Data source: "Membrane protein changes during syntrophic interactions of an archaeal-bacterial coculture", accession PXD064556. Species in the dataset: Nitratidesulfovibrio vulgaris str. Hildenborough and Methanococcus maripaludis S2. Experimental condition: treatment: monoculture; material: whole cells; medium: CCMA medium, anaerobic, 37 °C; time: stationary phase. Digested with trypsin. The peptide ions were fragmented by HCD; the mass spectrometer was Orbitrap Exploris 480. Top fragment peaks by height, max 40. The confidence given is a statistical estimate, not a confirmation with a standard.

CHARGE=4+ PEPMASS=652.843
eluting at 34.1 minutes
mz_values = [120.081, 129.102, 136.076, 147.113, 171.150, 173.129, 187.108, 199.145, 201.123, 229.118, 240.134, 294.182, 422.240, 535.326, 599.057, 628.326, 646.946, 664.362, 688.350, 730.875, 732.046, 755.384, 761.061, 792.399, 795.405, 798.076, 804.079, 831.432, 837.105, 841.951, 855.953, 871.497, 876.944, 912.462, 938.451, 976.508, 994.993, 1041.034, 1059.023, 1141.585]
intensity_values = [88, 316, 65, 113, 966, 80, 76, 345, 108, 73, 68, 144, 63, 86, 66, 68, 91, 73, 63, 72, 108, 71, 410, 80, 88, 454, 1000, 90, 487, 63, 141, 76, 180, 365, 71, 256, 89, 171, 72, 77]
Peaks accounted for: 147.11 (y1 +K) | 294.18 (y2 +F) | 422.24 (y3 +Q) | 535.33 (y4 +I) | 664.36 (y5 +E) | 730.88 (y11++) | 795.41 (y12++ +E) | 876.94 (y13++ +Y) | 912.46 (y14++ +A) | 976.51 (y15++ +K) | 1041.03 (y16++ +E) | 732.05 (y17+++ +L) | 761.06 (y18+++ +S) | 804.08 (y19+++ +E) | 837.11 (y20+++ +V) | 199.15 (b2 +VV) | 688.35 (b12++) | 129.10 (y1-H2O) | 171.15 (a2) | 173.13 (int. SL-CO) | 201.12 (int. SL) | 229.12 (int. VE) | 120.08 (imm. F) | 136.08 (imm. Y)
Possible peptides:
- VVESLEKAYENIREFHEIQFK [0.99]
Molecular formula: C119H182N30O36
Explained intensity: 78%
Backbone bonds with an ion: 16 of 20
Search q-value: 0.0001
From protein: Histidinol dehydrogenase (hisD, P60862)
Species: Methanococcus maripaludis